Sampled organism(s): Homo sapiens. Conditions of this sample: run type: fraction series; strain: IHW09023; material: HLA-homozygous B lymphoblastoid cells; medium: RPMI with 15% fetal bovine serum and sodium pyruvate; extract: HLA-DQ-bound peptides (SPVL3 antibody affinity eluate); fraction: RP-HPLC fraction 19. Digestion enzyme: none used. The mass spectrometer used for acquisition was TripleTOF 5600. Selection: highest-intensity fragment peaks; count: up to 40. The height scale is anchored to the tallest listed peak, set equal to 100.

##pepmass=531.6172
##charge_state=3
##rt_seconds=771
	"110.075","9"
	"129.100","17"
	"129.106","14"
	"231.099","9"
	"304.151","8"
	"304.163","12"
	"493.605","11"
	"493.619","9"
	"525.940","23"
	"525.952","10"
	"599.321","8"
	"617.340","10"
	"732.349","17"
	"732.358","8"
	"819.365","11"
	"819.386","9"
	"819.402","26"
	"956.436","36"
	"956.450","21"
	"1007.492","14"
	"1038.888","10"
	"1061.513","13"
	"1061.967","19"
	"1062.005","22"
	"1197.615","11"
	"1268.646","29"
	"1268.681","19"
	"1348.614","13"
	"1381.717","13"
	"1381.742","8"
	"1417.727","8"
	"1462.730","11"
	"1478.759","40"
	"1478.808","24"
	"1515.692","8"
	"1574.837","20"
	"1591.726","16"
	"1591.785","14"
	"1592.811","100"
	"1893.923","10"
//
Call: NPIAKIHSDLAEER
ID confidence: confident, 99%
Elemental formula: C68H113N21O23
Monoisotopic mass: 1591.8318 Da
Intensity explained: 26%
Taxon: Homo sapiens
Observed mass: 1591.830 Da
Annotation: y(2)+ 304.163, y(13)+++ 493.605, parent-NH3+++ 525.940, y(10)++ 599.321, y(5)+ 617.340, y(6)+ 732.349, y(7)+ 819.386, y(8)+ 956.450, y(10)+ 1197.615, y(11)+ 1268.646, y(12)+ 1381.742, y(13)+ 1478.808